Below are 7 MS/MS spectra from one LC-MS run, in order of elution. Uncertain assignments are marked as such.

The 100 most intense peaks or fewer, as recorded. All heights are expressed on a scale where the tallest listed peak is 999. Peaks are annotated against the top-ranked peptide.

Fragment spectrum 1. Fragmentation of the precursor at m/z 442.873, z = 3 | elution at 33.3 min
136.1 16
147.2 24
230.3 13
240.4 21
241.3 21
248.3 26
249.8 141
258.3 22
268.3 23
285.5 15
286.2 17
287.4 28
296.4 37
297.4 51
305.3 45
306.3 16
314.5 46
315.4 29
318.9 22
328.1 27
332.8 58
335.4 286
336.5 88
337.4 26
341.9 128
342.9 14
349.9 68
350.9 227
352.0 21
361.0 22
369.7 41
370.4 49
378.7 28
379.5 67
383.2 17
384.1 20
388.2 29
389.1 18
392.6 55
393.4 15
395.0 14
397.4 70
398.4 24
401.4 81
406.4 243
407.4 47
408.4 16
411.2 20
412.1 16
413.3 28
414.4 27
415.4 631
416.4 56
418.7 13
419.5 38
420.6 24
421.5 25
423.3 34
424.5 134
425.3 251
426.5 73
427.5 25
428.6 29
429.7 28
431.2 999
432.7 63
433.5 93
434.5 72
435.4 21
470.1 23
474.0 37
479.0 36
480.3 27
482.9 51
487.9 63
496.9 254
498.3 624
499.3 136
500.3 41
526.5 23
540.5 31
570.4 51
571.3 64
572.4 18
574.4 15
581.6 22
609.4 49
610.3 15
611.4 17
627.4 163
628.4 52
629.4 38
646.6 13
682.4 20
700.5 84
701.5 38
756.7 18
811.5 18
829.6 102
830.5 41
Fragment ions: y2 335.4; y4 627.4; b6 700.5; b6^2+ 350.9; b8^2+ 496.9; b6-H2O^2+ 341.9; b4^2+ or y3^2+ 249.8; b7-H2O^2+ or y6-H2O^2+ 406.4; y6^2+ or b7^2+ 415.4; y3 or b4 498.3; b7 or y6 829.6; y4 13C 628.4; b6 13C 701.5
Putative IDs:
1. QQAK(ac)MAEYC(cam)R (40%)

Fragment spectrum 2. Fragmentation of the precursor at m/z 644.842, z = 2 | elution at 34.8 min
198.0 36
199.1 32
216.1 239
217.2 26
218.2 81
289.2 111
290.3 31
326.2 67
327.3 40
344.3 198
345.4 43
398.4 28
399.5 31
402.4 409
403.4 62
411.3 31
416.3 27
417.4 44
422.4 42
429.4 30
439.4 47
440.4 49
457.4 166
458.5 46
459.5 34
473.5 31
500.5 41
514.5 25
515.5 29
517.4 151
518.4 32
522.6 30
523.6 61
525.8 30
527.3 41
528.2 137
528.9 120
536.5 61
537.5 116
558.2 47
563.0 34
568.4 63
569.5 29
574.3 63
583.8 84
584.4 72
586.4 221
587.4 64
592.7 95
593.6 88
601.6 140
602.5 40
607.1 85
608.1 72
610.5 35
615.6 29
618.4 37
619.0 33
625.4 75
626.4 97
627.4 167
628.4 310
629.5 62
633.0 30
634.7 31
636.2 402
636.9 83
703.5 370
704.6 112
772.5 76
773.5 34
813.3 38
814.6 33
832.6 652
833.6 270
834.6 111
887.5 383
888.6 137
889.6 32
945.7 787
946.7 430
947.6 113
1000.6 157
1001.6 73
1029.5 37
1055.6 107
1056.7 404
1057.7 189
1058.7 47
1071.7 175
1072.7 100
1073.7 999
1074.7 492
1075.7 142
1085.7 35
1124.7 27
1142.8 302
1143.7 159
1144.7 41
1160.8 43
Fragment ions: y2 218.2; y3 289.2; y4 402.4; y5 517.4; y6 703.5; y7 832.6; y8 945.7; y9 1073.7; y9^2+ 537.5; y10^2+ 601.6; b2 216.1; b3 344.3; b4 457.4; b5 586.4; b6 772.5; b7 887.5; b8 1000.6; b9 1071.7; b10 1142.8; y5-NH3 500.5; y7-H2O 814.6; y9-H2O 1055.6; y9-NH3 1056.7; b3-H2O 326.2; b4-H2O 439.4; b4-NH3 440.4; b5-H2O 568.4; b10-H2O 1124.7; a4 429.4; p-H2O^2+ 636.2; y4 13C 403.4; b4 13C 458.5; y5 13C 518.4; b5 13C 587.4; y6 13C 704.6; b6 13C 773.5; y7 13C 833.6; b7 13C 888.6; y8 13C 946.7; b8 13C 1001.6; y9-NH3 13C 1057.7; b9 13C 1072.7; y9 13C 1074.7; b10 13C 1143.7
Putative IDs:
1. SKQLEE(cam)DIAAK (65%)
2. SKQLEED(cam)IAAK (5%)
Same sequence; the site is what is uncertain.

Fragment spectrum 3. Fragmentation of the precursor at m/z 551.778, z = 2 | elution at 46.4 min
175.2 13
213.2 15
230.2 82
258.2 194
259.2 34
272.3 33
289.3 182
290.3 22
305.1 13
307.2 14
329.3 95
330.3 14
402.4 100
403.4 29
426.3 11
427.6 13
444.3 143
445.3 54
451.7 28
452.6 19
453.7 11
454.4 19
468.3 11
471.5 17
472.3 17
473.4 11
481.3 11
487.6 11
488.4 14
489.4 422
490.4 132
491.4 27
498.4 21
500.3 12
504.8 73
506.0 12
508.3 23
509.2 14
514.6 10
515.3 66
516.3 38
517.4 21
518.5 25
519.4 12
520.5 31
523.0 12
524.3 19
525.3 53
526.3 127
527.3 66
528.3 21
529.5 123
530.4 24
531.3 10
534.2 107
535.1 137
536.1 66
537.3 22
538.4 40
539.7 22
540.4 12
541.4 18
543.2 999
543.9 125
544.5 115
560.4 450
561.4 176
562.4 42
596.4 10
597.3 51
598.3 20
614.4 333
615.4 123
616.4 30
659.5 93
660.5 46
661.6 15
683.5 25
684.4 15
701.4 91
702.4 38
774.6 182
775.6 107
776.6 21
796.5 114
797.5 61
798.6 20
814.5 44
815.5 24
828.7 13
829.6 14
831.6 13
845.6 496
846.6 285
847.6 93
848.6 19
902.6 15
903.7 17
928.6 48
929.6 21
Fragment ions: y2 289.3; y3 402.4; y4 489.4; y5 560.4; y6 659.5; y7 774.6; y8 845.6; b2 258.2; b3 329.3; b4 444.3; b6 614.4; b7 701.4; b8 814.5; b9 928.6; b5-H2O 525.3; b7-H2O 683.5; b8-H2O 796.5; a2 230.2; p-H2O^2+ 543.2; y3 13C 403.4; b4 13C 445.3; y4 13C 490.4; y5 13C 561.4; b6 13C 615.4; y6 13C 660.5; b7 13C 702.4; y7 13C 775.6; b8-H2O 13C 797.5; b8 13C 815.5; y8 13C 846.6; b9 13C 929.6
Putative IDs:
1. AE(cam)ADVASLNR (50%)
2. (cam)-AEADVASLNR (20%)
Same sequence; the site is what is uncertain.

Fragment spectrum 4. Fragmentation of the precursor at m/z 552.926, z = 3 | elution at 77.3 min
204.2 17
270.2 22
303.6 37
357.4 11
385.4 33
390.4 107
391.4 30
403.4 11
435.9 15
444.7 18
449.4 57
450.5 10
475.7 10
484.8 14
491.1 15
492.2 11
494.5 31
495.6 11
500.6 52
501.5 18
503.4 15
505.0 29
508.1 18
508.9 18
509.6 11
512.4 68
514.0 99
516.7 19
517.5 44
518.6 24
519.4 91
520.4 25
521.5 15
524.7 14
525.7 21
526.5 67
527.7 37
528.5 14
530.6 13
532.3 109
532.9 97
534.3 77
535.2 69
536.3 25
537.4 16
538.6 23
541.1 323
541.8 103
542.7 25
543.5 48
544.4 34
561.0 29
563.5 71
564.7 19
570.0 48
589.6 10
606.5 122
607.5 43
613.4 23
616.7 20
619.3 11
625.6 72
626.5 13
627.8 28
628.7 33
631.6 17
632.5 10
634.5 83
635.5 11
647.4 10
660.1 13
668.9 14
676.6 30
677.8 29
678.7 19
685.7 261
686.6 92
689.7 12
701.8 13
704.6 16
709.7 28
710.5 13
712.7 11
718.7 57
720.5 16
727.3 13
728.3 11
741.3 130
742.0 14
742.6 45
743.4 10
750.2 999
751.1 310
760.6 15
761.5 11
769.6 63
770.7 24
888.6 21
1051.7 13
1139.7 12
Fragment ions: none made
Putative IDs: unassigned

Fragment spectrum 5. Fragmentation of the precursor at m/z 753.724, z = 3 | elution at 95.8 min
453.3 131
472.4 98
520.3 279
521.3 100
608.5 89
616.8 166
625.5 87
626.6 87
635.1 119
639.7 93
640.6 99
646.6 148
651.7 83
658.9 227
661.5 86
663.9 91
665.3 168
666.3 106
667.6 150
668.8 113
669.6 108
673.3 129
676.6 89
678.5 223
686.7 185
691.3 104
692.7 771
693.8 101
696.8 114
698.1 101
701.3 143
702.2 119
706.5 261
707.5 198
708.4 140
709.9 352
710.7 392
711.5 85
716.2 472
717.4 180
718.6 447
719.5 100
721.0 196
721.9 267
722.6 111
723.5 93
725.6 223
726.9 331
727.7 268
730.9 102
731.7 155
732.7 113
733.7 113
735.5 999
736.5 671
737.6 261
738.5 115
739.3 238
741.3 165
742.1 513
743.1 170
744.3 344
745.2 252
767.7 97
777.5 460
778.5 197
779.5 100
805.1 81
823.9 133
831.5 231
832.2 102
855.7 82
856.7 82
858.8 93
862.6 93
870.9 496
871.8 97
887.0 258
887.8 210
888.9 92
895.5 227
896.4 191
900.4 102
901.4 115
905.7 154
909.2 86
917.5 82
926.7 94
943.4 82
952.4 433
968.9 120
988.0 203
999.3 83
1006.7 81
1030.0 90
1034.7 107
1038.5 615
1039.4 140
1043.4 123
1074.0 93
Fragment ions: y4 520.3; y6 706.5; y7 777.5; y8 905.7; y9 1034.7; y11^2+ 646.6; y13^2+ 767.7; y16^2+ 952.4; y18^2+ 1038.5; y18^3+ 692.7; y19^2+ 1074.0; y19^3+ 716.2; b9 968.9; b13^2+ 742.1; b16^2+ 870.9; b19^2+ 1043.4; y4 13C 521.3; y7 13C 778.5
Putative IDs:
1. LATALQKLEE(cam)AEKAADESER (40%)
2. LATALQKLEEAE(cam)KAADESER (20%)
3. LATALQKLE(cam)EAEKAADESER (10%)
Same sequence; the site is what is uncertain.

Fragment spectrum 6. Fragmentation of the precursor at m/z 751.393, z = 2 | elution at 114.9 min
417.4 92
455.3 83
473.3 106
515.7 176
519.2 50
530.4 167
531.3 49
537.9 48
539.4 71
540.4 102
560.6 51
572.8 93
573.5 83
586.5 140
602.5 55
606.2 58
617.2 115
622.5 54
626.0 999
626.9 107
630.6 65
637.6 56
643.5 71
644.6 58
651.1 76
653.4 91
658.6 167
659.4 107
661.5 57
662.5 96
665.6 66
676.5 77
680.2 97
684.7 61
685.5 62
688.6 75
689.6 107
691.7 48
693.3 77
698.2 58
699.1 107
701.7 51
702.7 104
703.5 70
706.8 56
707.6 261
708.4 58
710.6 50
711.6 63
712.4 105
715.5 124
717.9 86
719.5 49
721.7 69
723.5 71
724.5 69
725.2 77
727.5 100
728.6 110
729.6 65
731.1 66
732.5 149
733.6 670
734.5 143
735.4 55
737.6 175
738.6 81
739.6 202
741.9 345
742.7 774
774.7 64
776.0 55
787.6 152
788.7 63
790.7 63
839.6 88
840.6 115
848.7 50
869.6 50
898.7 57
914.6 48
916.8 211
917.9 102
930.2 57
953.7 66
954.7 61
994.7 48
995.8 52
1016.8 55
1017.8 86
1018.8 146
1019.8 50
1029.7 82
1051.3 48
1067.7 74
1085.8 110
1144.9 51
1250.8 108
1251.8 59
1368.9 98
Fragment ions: y4 417.4; y5 530.4; y6 658.6; y7 787.6; y8 916.8; y9 1029.7; y9^2+ 515.7; b4 473.3; b5 586.5; b6 715.5; b9 1085.8; y8-H2O 898.7; b4-H2O 455.3; b9-H2O 1067.7; p-H2O^2+ 742.7; y5 13C 531.3; y7 13C 788.7; y8 13C 917.9
Putative IDs:
1. (fo)-TIDDLEEKLAQAK (80%)

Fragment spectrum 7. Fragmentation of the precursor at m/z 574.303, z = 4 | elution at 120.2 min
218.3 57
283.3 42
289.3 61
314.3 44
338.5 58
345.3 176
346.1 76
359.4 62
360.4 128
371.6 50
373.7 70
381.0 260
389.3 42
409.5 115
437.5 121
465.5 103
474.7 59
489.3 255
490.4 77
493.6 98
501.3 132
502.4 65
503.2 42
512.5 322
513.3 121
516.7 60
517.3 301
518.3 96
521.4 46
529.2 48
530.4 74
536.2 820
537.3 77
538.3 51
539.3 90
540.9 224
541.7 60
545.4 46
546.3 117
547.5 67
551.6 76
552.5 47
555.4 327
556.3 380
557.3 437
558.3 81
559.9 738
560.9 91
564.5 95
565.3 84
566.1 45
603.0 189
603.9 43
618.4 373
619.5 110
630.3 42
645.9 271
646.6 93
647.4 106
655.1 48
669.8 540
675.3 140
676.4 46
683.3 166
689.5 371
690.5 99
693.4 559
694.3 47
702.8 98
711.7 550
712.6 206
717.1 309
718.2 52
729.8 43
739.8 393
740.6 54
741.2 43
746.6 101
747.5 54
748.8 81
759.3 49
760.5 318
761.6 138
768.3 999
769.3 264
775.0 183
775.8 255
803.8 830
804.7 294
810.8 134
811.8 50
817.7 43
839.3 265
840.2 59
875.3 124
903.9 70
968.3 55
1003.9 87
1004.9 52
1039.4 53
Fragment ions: y2 218.3; y3 289.3; y4 360.4; y5 489.3; y6 618.4; y7 689.5; y7^2+ 345.3; y8 760.5; b11^2+ 655.1; b12^2+ 711.7; b13^2+ 768.3; b13^3+ 512.5; b14^2+ 803.8; b14^3+ 536.2; b15^2+ 839.3; b15^3+ 559.9; b18^2+ 1003.9; b18^3+ 669.8; b19^3+ 693.4; b20^3+ 717.1; a3 314.3; y8^2+ or b6-H2O^2+ 381.0; y5 13C 490.4; y6 13C 619.5; y7 13C 690.5; y8 13C 761.6
Putative IDs:
1. VLEELH(cam)KAEDSLLAAEEAAAK (20%)
2. VLE(cam)ELHKAEDSLLAAEEAAAK (15%)
3. VLEE(cam)LHKAEDSLLAAEEAAAK (15%)
4. VLEELHKAED(cam)SLLAAEEAAAK (10%)
Same sequence; the site is what is uncertain.

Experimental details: Source species: Homo sapiens. Recorded for this sample: material: carotid atherosclerotic plaque tissue; clinical group: carotid atherosclerosis; method: SDS-PAGE in-gel tryptic digest, label-free LC-MS/MS; fraction: gel band 14. The peptides come from proteins digested with trypsin. These are CID spectra. MS2 resolution: low (0.5 m/z tolerance).